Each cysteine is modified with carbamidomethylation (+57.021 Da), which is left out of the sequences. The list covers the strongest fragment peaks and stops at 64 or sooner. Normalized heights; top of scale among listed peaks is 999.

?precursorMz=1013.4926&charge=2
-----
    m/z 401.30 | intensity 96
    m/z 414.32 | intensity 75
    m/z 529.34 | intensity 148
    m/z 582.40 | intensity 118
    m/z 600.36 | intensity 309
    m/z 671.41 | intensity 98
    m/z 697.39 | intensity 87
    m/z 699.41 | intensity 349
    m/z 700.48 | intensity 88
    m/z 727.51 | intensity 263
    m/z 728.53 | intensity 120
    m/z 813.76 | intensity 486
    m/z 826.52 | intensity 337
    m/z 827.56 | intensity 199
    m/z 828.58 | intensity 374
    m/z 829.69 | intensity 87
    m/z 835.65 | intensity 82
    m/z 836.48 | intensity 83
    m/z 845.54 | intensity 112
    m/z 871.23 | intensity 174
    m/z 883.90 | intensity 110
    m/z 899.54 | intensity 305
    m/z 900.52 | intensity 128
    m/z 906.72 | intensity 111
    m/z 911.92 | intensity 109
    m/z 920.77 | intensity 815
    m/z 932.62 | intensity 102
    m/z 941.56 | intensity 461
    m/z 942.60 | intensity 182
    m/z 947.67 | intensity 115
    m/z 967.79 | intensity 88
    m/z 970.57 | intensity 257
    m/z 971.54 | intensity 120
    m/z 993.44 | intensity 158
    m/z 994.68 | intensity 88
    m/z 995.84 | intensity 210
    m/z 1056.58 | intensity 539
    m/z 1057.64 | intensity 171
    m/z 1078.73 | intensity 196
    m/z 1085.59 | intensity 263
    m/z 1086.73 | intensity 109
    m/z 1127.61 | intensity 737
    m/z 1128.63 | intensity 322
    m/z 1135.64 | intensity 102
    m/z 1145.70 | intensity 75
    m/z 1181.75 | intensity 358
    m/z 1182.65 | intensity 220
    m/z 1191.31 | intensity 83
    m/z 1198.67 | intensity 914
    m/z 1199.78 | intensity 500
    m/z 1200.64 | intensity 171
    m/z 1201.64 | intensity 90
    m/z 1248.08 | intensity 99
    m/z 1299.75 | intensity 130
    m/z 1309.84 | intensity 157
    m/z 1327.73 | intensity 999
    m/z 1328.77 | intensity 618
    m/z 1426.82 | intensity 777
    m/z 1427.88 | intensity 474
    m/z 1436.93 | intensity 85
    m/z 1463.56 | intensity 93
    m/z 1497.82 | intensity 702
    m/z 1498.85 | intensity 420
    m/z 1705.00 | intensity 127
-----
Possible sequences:
  ADVDKAVEAADDVYLEFR [0.99]
PTMs: none
Mass error: +0.8 ppm
Bond coverage: 13 of 17
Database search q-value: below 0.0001
Neutral mass: 2024.971 Da
Residues the ladder does not order: A1-D2, Y14-E16, F17-R18
Annotation: {"401.30": "b4", "529.34": "b5", "582.40": "b6-H2O", "600.36": "b6", "671.41": "a7", "699.41": "b7", "700.48": "b7 M+1", "727.51": "y5", "728.53": "y5 M+1", "813.76": "y14++", "826.52": "y6", "827.56": "y6 M+1", "828.58": "b8", "829.69": "b8 M+1", "871.23": "y15++", "899.54": "b9", "900.52": "b9 M+1", "920.77": "y16++", "941.56": "y7", "942.60": "y7 M+1", "970.57": "b10", "971.54": "b10 M+1", "1056.58": "y8", "1057.64": "y8 M+1", "1085.59": "b11", "1086.73": "b11 M+1", "1127.61": "y9", "1128.63": "y9 M+1", "1198.67": "y10", "1199.78": "y10 M+1", "1200.64": "b12", "1201.64": "b12 M+1", "1299.75": "b13", "1327.73": "y11", "1328.77": "y11 M+1", "1426.82": "y12", "1427.88": "y12 M+1", "1497.82": "y13", "1498.85": "y13 M+1", "1705.00": "b16"}

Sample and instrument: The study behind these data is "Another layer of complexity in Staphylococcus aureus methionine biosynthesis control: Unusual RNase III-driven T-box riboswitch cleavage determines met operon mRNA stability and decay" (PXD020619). The specimen is from Staphylococcus aureus subsp. aureus str. Newman. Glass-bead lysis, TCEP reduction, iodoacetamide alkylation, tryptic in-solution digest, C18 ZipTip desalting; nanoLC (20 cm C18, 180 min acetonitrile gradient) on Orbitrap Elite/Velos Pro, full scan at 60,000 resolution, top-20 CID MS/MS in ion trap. Cleavage enzyme: trypsin. Frag. method: CID. MS2 resolution: low (0.5 m/z tolerance).